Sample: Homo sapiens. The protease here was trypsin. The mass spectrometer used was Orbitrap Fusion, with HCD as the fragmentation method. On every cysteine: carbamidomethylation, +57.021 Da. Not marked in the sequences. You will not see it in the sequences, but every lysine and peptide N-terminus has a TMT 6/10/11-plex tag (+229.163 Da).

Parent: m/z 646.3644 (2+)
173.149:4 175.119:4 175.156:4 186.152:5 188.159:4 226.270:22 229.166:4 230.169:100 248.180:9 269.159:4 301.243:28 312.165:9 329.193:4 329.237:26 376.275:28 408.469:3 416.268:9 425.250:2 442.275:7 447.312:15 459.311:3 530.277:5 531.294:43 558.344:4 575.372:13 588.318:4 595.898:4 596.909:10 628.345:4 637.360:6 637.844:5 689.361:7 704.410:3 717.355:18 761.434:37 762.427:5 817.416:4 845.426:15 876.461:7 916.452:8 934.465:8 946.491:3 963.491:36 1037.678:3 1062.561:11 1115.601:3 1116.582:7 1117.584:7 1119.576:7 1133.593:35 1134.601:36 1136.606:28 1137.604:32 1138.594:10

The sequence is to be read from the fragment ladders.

For precursor m/z 646.3644 and charge 2+: neutral mass 1290.714 Da.

y ladder, starting at 19.018 for water plus a proton, read from the C-terminus:
y1 376.275: +357.257 = K(+229.16)
y2 447.312: +71.037 = A
y3 575.372: +128.060 = Q
y4 704.410: +129.038 = E
y5 761.434: +57.024 = G
y6 876.461: +115.027 = D
y7 963.491: +87.030 = S
From the last y ion to the whole peptide (MH+): 328.23 = V with the terminal +229.16

Here is the b series, read from the N-terminus and starting from a proton (1.007):
b1 329.237: +328.230 = V with the terminal +229.16
b2 416.268: +87.031 = S
b3 531.294: +115.026 = D
b4 588.318: +57.024 = G
b5 717.355: +129.037 = E
b6 845.426: +128.071 = Q
b7 916.452: +71.026 = A
MH+ minus water minus the last b ion: 357.26 = K(+229.16)

The peptide in the match is VSDGEQAK, at 1290.719 Da by calculation.

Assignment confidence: 0.99
Explained peaks: 230.169: whole tag; 531.294: b3; 761.434: y5; 963.491: y7; 301.243: a1; 376.275: y1; 329.237: b1; 717.355: b5; 845.426: b6; 447.312: y2; 575.372: y3; 416.268: b2; 916.452: b7; 876.461: y6; 689.361: a5; 637.360: precursor-18(2+); 637.844: precursor-17(2+); 588.318: b4; 558.344: y3-17; 704.410: y4